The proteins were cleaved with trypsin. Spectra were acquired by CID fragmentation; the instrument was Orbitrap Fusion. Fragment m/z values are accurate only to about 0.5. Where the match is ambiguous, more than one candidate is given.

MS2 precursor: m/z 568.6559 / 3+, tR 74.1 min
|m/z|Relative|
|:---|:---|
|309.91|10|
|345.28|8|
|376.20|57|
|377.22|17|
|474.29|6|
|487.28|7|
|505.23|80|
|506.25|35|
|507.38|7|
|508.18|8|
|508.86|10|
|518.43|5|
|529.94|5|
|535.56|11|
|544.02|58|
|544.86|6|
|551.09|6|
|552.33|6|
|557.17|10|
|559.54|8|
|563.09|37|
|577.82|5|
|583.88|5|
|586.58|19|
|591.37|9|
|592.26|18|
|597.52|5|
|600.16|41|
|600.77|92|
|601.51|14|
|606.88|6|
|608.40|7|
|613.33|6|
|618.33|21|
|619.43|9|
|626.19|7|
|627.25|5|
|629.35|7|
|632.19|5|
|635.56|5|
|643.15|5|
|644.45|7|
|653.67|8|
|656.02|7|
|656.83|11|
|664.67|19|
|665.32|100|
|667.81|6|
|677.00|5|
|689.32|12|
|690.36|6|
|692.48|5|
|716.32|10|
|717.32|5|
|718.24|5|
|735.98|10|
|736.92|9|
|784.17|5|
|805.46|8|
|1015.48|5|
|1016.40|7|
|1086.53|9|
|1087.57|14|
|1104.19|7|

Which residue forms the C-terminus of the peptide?
Lysine, symbol K.

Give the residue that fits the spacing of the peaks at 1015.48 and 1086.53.
The spacing of 71.05 matches alanine (A), whose residue mass is 71.04.

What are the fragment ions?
{"376.20": "y1", "505.23": "y2", "618.33": "y3", "309.91": "y3^2", "689.32": "y4", "474.29": "y6^2", "1015.48": "b8", "508.18": "b8^2", "1086.53": "b9", "544.02": "b9^2", "600.77": "b10^2", "665.32": "b11^2", "487.28": "y2-18", "591.37": "b10-18^2", "377.22": "y1 13C", "506.25": "y2 13C", "619.43": "y3 13C", "690.36": "y4 13C"}

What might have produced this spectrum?
LRYPINEEALEK(tmt) (0.99)